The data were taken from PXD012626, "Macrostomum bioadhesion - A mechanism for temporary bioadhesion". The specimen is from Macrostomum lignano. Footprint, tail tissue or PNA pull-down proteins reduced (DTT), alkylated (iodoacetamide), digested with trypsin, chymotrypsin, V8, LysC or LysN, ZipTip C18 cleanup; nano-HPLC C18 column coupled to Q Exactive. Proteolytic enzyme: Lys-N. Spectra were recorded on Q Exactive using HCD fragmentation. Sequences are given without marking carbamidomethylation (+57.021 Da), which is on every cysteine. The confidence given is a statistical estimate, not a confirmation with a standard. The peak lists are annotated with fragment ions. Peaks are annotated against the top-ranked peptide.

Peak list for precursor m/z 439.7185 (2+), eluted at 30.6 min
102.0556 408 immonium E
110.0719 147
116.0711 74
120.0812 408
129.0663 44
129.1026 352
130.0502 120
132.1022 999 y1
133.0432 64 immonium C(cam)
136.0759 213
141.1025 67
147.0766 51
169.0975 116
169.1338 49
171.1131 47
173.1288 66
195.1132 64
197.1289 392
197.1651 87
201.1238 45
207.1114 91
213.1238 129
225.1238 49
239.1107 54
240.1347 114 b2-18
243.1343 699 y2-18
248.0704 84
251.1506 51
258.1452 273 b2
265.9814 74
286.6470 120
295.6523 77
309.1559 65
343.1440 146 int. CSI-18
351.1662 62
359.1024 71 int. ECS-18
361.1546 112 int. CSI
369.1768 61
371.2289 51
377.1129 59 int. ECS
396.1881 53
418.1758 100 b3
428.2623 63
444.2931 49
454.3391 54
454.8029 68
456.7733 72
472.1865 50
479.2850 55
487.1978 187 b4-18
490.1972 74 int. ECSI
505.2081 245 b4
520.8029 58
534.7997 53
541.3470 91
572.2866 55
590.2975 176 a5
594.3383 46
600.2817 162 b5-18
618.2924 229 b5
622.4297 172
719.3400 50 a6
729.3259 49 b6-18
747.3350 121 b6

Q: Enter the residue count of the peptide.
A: It contains 7 residues.

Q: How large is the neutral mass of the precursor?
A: 877.422 Da; that is (m/z − 1.00728) times 2.

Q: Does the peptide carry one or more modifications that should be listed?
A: No, nothing to report.

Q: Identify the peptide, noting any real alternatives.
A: KECSIEL, secure, 99%